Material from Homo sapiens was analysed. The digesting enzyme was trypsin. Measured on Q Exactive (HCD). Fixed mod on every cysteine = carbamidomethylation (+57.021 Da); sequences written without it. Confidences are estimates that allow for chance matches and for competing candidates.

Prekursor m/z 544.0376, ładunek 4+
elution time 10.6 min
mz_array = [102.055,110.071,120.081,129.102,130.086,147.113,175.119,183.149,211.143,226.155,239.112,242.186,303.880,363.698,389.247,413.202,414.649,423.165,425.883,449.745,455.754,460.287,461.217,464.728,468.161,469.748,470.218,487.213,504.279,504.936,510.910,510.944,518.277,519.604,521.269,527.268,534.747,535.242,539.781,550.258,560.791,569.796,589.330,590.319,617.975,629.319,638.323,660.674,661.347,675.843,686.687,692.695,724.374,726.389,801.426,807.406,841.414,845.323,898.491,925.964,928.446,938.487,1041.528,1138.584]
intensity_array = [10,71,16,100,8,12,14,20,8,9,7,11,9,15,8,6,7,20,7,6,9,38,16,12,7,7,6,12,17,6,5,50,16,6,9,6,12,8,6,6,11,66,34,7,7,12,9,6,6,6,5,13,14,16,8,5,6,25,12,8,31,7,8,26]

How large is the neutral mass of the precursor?
(m/z − 1.00728) × 4 = 2172.121 Da.

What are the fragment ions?
175.119: y1; 389.247: y3; 460.287: y4; 589.330: y5; 726.389: y6; 363.698: y6^2; 841.414: y7; 928.446: y8; 464.728: y8^2; 1041.528: y9; 521.269: y9^2; 1138.584: y10; 569.796: y10^2; 638.323: y11^2; 425.883: y11^3; 925.964: y16^2; 692.695: y18^3; 898.491: b8; 449.745: b8^2; 518.277: b9^2; 724.374: b13^2; 629.319: b17^3; 560.791: y10-H2O^2; 539.781: parent-NH3^4; 183.149: PL-CO internal; 211.143: PL internal; 226.155: PK internal; 239.112: TH internal; 413.202: PLSD internal; 550.258: PLSDH internal; 102.055: immonium E; 110.071: immonium H

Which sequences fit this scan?
PPKTHVTHHPLSDHEATLR (strong)

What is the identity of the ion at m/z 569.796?
The peak at m/z 569.796 is assigned to y10^2, which represents the last 10 residues (PLSDHEATLR), charge 2+.

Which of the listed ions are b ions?
b8, b9, b13 and b17.

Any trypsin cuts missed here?
1, on the C-terminal side of K3.

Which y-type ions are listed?
y1, y3, y4, y5, y6, y7, y8, y9, y10, y11, y16 and y18.